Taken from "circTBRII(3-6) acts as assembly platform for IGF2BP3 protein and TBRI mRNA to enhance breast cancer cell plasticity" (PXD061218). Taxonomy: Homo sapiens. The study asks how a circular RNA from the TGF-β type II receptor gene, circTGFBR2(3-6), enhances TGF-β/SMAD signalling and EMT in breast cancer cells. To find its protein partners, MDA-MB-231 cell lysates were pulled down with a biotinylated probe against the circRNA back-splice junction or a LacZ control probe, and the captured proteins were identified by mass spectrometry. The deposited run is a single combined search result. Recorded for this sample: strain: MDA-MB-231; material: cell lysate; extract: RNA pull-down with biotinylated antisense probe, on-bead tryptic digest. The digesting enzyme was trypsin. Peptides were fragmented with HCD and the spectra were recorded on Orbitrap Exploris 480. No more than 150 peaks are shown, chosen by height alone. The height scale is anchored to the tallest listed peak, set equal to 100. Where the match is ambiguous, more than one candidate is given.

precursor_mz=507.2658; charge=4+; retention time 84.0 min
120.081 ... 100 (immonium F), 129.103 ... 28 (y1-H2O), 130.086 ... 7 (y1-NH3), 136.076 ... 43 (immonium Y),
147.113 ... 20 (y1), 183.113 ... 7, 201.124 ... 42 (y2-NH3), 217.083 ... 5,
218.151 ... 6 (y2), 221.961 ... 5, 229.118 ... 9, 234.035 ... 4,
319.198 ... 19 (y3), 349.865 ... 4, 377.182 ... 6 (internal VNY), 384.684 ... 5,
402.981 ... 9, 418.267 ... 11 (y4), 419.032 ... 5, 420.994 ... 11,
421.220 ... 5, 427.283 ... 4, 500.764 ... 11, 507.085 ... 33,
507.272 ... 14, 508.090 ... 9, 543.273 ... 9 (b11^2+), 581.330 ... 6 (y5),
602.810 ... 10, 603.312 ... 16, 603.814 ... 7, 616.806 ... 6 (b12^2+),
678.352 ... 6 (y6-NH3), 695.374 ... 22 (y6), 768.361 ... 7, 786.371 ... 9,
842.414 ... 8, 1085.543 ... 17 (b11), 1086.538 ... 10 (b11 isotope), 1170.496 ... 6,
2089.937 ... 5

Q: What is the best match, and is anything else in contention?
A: DKVAGHSLGYGFVNYVTAK
Posterior probability: 0.99

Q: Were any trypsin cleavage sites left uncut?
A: The sequence shows 1: after K2.

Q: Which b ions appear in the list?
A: b11 and b12.

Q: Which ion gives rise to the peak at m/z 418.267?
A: The annotation at m/z 418.267 is y4, which stands for the last 4 residues (VTAK), charge 1+.